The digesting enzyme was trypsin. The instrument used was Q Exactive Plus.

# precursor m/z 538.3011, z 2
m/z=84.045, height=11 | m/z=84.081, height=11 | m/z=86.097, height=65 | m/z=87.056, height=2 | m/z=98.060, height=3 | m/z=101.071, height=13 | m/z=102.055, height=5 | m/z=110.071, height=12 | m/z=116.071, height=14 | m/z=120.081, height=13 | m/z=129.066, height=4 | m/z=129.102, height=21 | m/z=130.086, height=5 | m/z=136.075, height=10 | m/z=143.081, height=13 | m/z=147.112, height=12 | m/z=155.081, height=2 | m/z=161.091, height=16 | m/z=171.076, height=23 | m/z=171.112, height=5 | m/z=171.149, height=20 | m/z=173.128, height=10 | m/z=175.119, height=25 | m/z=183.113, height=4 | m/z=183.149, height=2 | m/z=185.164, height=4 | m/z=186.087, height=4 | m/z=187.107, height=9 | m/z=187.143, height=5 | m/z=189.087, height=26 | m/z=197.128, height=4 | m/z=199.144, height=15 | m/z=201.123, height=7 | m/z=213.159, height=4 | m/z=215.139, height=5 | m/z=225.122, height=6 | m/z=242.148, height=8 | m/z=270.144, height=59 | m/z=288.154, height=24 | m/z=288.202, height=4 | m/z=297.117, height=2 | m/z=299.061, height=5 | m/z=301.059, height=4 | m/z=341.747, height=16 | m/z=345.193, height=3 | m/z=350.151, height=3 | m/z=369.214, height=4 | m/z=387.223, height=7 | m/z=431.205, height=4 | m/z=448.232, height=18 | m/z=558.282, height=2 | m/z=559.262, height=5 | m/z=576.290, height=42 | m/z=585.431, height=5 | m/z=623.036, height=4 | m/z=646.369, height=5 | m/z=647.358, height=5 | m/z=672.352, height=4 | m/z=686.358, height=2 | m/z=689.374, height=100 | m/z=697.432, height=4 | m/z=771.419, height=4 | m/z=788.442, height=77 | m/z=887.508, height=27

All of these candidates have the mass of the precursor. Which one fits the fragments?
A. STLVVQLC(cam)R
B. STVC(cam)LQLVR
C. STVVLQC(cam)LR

Answer: C

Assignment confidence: 0.99
Annotated peaks:
175.12 y1 +R
288.20 y2 +L
448.23 y3 +C(cam)
576.29 y4 +Q
689.37 y5 +L
345.19 y5++
788.44 y6 +V
887.51 y7 +V
189.09 b2 +ST
288.15 b3 +V
387.22 b4 +V
431.21 y3-NH3
558.28 y4-H2O
559.26 y4-NH3
672.35 y5-NH3
771.42 y6-NH3
171.08 b2-H2O
270.14 b3-H2O
369.21 b4-H2O
161.09 a2
171.15 int(VV-CO)
173.13 int(TV-CO)
183.11 int(TV-H2O)
185.16 int(VL-CO)
199.14 int(VV)
201.12 int(TV)
213.16 int(VL)
242.15 int(LQ)
84.05 imm. Q-NH3
86.10 imm. L/I
101.07 imm. Q